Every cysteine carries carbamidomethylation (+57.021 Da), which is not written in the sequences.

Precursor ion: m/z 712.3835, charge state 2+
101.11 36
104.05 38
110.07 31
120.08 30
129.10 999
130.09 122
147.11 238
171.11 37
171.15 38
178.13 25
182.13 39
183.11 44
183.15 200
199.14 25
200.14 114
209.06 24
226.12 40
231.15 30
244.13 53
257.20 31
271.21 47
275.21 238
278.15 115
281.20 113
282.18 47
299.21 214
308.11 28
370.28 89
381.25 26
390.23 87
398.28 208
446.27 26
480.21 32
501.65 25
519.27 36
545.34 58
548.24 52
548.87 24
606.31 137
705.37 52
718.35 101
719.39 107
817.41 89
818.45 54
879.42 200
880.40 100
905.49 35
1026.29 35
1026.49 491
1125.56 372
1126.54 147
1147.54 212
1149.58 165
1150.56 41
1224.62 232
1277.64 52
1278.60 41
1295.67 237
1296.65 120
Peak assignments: 147.11 -> y1 +K, 275.21 -> y2 +K, 390.23 -> y3 +D, 519.27 -> y4 +E, 606.31 -> y5 +S, 719.39 -> y6 +L, 879.42 -> y7 +C, 1026.49 -> y8 +F, 1125.56 -> y9 +V, 1224.62 -> y10 +V, 1295.67 -> y11 +A, 200.14 -> b2 +KA, 299.21 -> b3 +V, 398.28 -> b4 +V, 545.34 -> b5 +F, 705.37 -> b6 +C, 818.45 -> b7 +L, 905.49 -> b8 +S, 1277.64 -> b11 +EDK, 129.10 -> y1-H2O, 130.09 -> y1-NH3, 257.20 -> y2-H2O, 182.13 -> b2-H2O, 183.11 -> b2-NH3, 281.20 -> b3-H2O, 282.18 -> b3-NH3, 381.25 -> b4-NH3, 101.11 -> a1, 271.21 -> a3, 370.28 -> a4, 171.11 -> internal-AV, 171.15 -> internal-VV-CO, 199.14 -> internal-VV, 244.13 -> internal-DK, 308.11 -> internal-FC, 120.08 -> Imm-F, 1126.54 -> y9 13C, 1296.65 -> y11 13C
Likeliest peptide: KAVVFCLSEDKK
How sure: 99%
Also possible: none
Monoisotopic mass: 1422.7541 Da; Precursor error: -1.2 ppm; Protein match: Cofilin-1 (cfl1, Q6NX11); Residues: 34-45; Taxon: Xenopus tropicalis; Measured neutral mass: 1422.752 Da; Order taken from the database: none

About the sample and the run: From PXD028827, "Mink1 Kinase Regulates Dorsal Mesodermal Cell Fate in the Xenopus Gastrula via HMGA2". Taxonomy: Xenopus tropicalis. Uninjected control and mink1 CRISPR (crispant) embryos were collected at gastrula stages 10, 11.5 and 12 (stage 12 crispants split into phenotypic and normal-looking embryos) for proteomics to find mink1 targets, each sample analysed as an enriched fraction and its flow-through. The instrument used was LTQ Orbitrap Elite.